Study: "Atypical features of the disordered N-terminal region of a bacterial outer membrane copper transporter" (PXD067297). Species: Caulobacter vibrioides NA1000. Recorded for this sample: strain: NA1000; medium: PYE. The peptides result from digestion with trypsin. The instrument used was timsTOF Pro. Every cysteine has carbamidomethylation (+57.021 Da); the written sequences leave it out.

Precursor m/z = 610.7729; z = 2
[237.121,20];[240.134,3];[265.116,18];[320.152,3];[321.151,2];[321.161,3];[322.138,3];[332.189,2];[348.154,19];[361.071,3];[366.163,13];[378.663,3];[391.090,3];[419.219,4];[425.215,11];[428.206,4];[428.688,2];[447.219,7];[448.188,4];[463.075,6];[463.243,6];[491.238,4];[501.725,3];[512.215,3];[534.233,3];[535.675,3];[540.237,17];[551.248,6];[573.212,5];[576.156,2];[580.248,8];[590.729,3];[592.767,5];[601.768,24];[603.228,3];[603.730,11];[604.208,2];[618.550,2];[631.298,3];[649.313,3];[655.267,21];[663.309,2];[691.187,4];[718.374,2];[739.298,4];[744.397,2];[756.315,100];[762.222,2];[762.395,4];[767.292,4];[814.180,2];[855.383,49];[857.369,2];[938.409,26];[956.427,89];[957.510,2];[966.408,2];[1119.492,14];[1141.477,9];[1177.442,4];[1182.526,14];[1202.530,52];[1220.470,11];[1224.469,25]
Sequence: TYTVTDDSYR [0.99]
Elemental formula: C52H77N13O21 | Theoretical neutral mass: 1219.5357 Da | Share of listed intensity explained: 64% | Backbone bonds with an ion: 7 of 9 | Protein match: TonB-dependent outer membrane receptor (CCNA_01034, A0A0H3C8G9) | Residues: 534-543 | Species: Caulobacter vibrioides | Order not shown by the fragments: S8-R10
Explained peaks:
237.121: a2
265.116: b2
321.151: y2-NH3
348.154: b3-H2O
366.163: b3
378.663: y6++
425.215: y3
447.219: b4-H2O
540.237: y4
551.248: y9-H2O++
601.768: prec-H2O++
655.267: y5
663.309: b6-H2O
739.298: y6-NH3
756.315: y6
855.383: y7
938.409: y8-H2O
956.427: y8
1119.492: y9